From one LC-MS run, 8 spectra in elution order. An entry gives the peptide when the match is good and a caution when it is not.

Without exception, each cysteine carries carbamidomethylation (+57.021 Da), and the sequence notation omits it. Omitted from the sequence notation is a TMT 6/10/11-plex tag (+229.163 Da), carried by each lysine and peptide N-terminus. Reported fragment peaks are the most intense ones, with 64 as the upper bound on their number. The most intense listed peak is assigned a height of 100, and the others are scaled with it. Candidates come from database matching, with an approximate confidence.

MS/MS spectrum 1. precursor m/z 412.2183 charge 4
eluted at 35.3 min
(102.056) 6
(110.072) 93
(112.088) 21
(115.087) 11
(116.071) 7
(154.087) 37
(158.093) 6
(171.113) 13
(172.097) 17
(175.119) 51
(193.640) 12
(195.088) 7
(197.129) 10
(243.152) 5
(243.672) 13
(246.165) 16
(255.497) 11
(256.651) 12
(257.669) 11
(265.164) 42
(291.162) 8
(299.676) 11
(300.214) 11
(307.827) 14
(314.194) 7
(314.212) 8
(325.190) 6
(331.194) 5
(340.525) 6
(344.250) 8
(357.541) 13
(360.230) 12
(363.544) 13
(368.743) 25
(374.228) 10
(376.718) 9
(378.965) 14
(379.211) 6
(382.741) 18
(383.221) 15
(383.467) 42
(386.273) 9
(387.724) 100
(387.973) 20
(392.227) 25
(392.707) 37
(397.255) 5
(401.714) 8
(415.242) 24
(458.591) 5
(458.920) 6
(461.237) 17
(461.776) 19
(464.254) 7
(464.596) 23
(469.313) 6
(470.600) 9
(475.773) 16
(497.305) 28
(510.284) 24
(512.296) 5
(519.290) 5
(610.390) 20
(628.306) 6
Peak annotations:
175.119  y1
265.164  y4²⁺
386.273  b1
193.640  b1²⁺
257.669  b2²⁺
314.212  b3²⁺
382.741  b4²⁺
255.497  b4³⁺
475.773  b6²⁺
158.093  y1-NH3
314.194  y2-NH3
415.242  y3-NH3
512.296  y4-NH3
256.651  y4-NH3²⁺
299.676  y5-H3PO4²⁺
392.707  y7-H3PO4²⁺
461.237  y8-H3PO4²⁺
497.305  b2-NH3
610.390  b3-NH3
374.228  b4-NH3²⁺
510.284  b7-H3PO4²⁺
387.724  precursor-H3PO4⁴⁺
195.088  HG internal
379.211  QLH internal
102.056  immonium E
110.072  immonium H
112.088  immonium R-NH3
387.973  precursor-H3PO4⁴⁺ isotope
Possible sequences:
* RQLHGES(ph)PTRR 0.99
Monoisotopic mass: 1644.8412 Da | Mass error: +1.7 ppm | Explained intensity: 58% | Neutral mass: 1644.844 Da | Order not shown by the fragments: G5-E6, P8-R10

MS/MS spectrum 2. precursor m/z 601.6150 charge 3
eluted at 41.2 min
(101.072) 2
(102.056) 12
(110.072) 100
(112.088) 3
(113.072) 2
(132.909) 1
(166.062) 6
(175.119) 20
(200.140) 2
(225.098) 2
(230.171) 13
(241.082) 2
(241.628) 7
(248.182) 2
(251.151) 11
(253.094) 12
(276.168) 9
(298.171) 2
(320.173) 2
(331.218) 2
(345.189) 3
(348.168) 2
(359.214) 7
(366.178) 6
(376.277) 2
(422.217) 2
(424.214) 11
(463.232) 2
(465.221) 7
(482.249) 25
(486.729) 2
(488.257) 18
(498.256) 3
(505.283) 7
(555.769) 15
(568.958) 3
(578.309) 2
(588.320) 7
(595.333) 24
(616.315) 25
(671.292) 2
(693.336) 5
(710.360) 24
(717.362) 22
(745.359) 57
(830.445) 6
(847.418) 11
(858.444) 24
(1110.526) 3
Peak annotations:
175.119  y1
276.168  y2
359.214  b1
488.257  b2
616.315  b3
745.359  b4
858.444  b5
498.256  b6²⁺
1110.526  b7
555.769  b7²⁺
345.189  y3-H3PO4
482.249  y4-H3PO4
241.628  y4-H3PO4²⁺
595.333  y5-H3PO4
298.171  y5-H3PO4²⁺
710.360  y6-H3PO4
847.418  y7-H3PO4
424.214  y7-H3PO4²⁺
331.218  a1
588.320  a3
717.362  a4
830.445  a5
568.958  precursor-H3PO4³⁺
225.098  HD-CO internal
251.151  LH internal
253.094  HD internal
366.178  LHD internal
101.072  immonium Q
102.056  immonium E
110.072  immonium H
112.088  immonium R-NH3
230.171  cleaved tag
Possible sequences:
* EEQELHDIHS(ph)TR 0.95
Monoisotopic mass: 1801.8199 Da | Mass error: +1.8 ppm | Explained intensity: 91% | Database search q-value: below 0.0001 | Neutral mass: 1801.823 Da | Order not shown by the fragments: I8-S10

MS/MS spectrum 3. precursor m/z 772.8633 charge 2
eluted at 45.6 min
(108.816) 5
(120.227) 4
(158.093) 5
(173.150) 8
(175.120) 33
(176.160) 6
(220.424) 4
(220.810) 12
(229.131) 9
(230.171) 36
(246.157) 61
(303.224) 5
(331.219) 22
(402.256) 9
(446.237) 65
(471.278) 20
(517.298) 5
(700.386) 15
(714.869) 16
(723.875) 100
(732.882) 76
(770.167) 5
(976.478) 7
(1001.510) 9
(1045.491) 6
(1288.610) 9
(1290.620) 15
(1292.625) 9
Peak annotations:
175.120  y1
246.157  y2
446.237  y4
976.478  y10
331.219  b1
402.256  b2
158.093  y1-NH3
229.131  y2-NH3
1045.491  y11-H3PO4
471.278  b3-H3PO4
700.386  b6-H3PO4
1001.510  b9-H3PO4
303.224  a1
723.875  precursor-H3PO4²⁺
230.171  cleaved tag
Possible sequences:
* TAS(ph)AGTVSDAEAR 0.95
Monoisotopic mass: 1543.7082 Da | Mass error: +2.5 ppm | Explained intensity: 70% | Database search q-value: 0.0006 | Neutral mass: 1543.712 Da | Order not shown by the fragments: A4-D9, A10-E11

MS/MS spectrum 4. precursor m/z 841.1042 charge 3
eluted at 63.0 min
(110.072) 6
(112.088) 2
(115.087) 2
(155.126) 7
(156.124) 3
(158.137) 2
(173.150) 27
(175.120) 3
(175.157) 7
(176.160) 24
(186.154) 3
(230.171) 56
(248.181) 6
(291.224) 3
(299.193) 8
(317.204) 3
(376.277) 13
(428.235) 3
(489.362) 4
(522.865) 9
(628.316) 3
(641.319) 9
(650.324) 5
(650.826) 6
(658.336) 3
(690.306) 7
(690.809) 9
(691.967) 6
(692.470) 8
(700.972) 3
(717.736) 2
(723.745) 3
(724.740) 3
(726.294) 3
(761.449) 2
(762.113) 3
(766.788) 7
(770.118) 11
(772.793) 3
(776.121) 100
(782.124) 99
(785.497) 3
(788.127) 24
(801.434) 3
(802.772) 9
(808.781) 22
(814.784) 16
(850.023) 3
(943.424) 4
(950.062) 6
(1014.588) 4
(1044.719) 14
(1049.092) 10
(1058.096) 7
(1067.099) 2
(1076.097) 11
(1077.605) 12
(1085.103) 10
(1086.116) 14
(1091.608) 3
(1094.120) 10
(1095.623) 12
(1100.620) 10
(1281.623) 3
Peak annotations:
376.277  y1
489.362  y2
1044.719  y5
522.865  y5²⁺
726.294  b4
691.967  y8-H3PO4²⁺
428.235  b2-H3PO4
628.316  b4-H3PO4
943.424  b7-H3PO4
690.306  b10-H3PO4²⁺
112.088  immonium R-NH3
230.171  cleaved tag
690.809  b10-H3PO4²⁺ isotope
692.470  y8-H3PO4²⁺ isotope
Possible sequences:
* S(ph)EAEEGEVRT(ph)PTKIK 0.90
Monoisotopic mass: 2520.2846 Da | Mass error: +2.4 ppm | Explained intensity: 20% | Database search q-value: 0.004 | Neutral mass: 2520.291 Da | Order not shown by the fragments: S1-E4, E5-T10, P11-K13

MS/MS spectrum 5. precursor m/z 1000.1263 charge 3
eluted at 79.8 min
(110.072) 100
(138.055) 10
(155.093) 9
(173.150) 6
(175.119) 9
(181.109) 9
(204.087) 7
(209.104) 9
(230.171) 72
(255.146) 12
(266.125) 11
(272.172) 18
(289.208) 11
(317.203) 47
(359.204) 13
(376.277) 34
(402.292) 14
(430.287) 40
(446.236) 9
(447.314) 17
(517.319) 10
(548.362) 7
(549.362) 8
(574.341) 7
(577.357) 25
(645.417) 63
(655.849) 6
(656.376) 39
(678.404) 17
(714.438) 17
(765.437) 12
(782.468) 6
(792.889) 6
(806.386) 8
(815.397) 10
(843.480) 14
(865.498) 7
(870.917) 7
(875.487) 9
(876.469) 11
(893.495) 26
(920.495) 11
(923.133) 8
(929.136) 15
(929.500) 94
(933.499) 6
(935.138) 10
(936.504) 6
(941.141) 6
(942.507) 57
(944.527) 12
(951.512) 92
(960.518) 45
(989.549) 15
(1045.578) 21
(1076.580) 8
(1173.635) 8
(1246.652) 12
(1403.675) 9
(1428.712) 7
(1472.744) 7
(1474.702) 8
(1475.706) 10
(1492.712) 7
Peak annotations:
376.277  y1
447.314  y2
548.362  y3
645.417  y4
317.203  b1
430.287  b2
577.357  b3
678.404  b4
765.437  b5
893.495  b6
714.438  y5-H3PO4
843.480  y6-H3PO4
944.527  y7-H3PO4
1045.578  y8-H3PO4
1173.635  y9-H3PO4
655.849  y10-H3PO4²⁺
875.487  b6-H2O
876.469  b6-NH3
1492.712  b13-H3PO4
815.397  b14-H3PO4²⁺
289.208  a1
402.292  a2
549.362  a3
865.498  a6
181.109  AH-CO internal
209.104  AH internal
266.125  HQ internal
110.072  immonium H
230.171  cleaved tag
Possible sequences:
* SLFTSQSS(ph)GEGEAHQTTES(ph)PTAK 0.50
* SLFTSQS(ph)SGEGEAHQTTES(ph)PTAK 0.45
Localization is not certain.
Neutral mass: 2997.357 Da

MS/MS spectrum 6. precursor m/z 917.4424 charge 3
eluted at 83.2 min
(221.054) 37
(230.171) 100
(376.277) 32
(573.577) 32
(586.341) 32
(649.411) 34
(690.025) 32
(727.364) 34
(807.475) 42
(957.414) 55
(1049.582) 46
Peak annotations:
376.277  y1
649.411  y4
807.475  y6
1049.582  y10
727.364  y21³⁺
957.414  b7
586.341  b4-H3PO4
230.171  cleaved tag
Possible sequences:
* SSS(ph)ISGEICGSQQAGGGAGTTTAK 0.30
* SS(ph)SISGEICGSQQAGGGAGTTTAK 0.20
* SSSIS(ph)GEICGSQQAGGGAGTTTAK 0.20
* S(ph)SSISGEICGSQQAGGGAGTTTAK 0.20
Localization is not certain.
Neutral mass: 2749.305 Da

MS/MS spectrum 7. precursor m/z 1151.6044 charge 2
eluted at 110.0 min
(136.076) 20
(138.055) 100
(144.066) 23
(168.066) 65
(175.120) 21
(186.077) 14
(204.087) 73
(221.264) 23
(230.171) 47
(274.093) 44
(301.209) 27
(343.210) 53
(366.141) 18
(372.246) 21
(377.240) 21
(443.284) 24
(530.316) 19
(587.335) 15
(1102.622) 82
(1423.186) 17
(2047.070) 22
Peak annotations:
175.120  y1
343.210  y3
301.209  b1
372.246  b2
443.284  b3
530.316  b4
587.335  b5
1102.622  precursor-H3PO4²⁺
230.171  cleaved tag
Possible sequences:
* AAASGPASASAPAAEILLT(ph)PAR 0.35
* AAASGPAS(ph)ASAPAAEILLTPAR 0.30
* AAASGPASAS(ph)APAAEILLTPAR 0.25
Localization is not certain.
Neutral mass: 2301.194 Da

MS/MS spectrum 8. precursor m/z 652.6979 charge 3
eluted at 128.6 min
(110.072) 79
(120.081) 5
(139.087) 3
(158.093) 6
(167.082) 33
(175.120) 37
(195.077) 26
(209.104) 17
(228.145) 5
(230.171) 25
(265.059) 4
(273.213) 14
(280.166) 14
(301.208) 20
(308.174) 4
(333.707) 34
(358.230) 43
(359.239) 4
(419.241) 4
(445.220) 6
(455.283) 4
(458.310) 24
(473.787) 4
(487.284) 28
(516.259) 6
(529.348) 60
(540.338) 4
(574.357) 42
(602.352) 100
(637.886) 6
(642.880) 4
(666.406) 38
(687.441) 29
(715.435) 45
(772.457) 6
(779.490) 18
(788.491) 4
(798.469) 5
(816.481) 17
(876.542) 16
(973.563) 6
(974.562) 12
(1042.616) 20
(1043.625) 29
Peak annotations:
175.120  y1
359.239  y3
458.310  y4
529.348  y5
666.406  y6
333.707  y6²⁺
779.490  y7
876.542  y8
301.208  b1
358.230  b2
455.283  b3
602.352  b4
715.435  b5
816.481  b6
158.093  y1-NH3
1042.616  y10-H3PO4
798.469  b6-H2O
273.213  a1
574.357  a4
687.441  a5
788.491  a6
209.104  HA internal
265.059  PS(ph) internal
308.174  HAV internal
419.241  PLHA internal
110.072  immonium H
120.081  immonium F
230.171  cleaved tag
Possible sequences:
* AGPFLTPS(ph)PLHAVALR 0.99
Monoisotopic mass: 1955.0597 Da | Mass error: +6.2 ppm | Explained intensity: 79% | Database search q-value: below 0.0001 | Neutral mass: 1955.072 Da | Order not shown by the fragments: P7-S8, A14-L15

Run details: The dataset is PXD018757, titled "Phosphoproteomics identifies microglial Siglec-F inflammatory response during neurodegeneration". Organism: Mus musculus. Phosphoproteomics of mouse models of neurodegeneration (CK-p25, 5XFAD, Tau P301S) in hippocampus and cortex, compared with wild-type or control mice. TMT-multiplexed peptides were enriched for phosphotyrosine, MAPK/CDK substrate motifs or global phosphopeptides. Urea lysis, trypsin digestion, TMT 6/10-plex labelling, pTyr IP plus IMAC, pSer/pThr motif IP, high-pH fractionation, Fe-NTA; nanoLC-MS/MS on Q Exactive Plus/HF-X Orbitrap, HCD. Experimental condition: method: TMT labelled, phosphopeptide enrichment, LC-MS/MS. Peptides were generated by digestion with trypsin. Precursor fragmentation: HCD.